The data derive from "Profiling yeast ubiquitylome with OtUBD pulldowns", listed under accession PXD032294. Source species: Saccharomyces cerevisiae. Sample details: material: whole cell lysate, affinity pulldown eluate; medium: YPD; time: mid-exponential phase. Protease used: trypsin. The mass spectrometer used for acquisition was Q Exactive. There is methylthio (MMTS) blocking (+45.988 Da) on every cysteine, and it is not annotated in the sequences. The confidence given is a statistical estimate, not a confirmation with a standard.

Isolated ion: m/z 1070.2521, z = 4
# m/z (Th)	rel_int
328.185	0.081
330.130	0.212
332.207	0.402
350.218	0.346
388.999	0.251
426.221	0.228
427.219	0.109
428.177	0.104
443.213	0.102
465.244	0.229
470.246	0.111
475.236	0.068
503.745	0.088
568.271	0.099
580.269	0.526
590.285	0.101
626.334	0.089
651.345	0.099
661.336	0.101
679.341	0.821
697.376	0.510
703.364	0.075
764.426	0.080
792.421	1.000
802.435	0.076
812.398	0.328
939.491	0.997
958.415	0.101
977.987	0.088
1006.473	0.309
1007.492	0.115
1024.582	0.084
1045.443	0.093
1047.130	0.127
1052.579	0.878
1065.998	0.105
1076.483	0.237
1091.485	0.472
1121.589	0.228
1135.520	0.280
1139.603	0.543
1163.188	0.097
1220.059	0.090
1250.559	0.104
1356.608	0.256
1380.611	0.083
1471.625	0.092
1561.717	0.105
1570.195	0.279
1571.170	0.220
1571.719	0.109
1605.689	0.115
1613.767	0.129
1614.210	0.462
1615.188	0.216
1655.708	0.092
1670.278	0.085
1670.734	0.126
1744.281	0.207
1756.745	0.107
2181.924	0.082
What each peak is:
328.19: internal-LVD
330.13: internal-VDD
332.21: b3-H2O
350.22: b3
426.22: y3
427.22: internal-PTEV
428.18: internal-PTND
443.21: internal-LVDD
465.24: b4
470.25: b8²⁺
475.24: y8²⁺
503.75: y9²⁺
568.27: y10²⁺
580.27: b5
626.33: y5
651.35: a6
661.34: b6-H2O
679.34: b6
697.38: y6
764.43: a7
792.42: b7
812.40: y7
939.49: b8
1006.47: y9
1024.58: a9
1047.13: y28³⁺
1052.58: b9
1066.00: parent-NH3⁴⁺
1091.49: y19²⁺
1121.59: b10-H2O
1135.52: y10
1139.60: b10
1220.06: y21²⁺
1250.56: y11
1356.61: y24²⁺
1570.20: y28²⁺
1670.28: y30²⁺
Hits:
- HLVDDVLFISPTNDGSEEKPTEVTFQEDEGHDASLHNR (confident, 99%)
Modified residues: none | Chemical formula: C183H277N51O68 | Error: +0.2 ppm | Matched intensity: 76% | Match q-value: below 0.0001 | From protein: High-affinity nicotinic acid transporter (TNA1, P53322) | Taxon: Saccharomyces cerevisiae